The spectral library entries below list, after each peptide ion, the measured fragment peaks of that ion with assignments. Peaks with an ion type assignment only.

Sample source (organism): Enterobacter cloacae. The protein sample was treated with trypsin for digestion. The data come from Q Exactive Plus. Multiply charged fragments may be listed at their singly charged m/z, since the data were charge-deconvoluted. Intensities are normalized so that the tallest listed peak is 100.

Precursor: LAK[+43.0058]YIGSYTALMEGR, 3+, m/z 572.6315
136.076 80 immonium Y
157.134 13 a(2)+
175.119 14 y(1)+
185.129 9 b(2)+
232.141 28 y(2)+
356.230 19 b(3)+
361.184 28 y(3)+
461.246 13 b(8)-H2O++
492.225 82 y(4)+
519.295 13 b(4)+
605.309 100 y(5)+
676.346 75 y(6)+
759.407 11 b(7)-NH3+
777.394 45 y(7)+
1022.539 15 b(9)-H2O+
1066.500 16 y(10)-H2O+
Match probability: 90%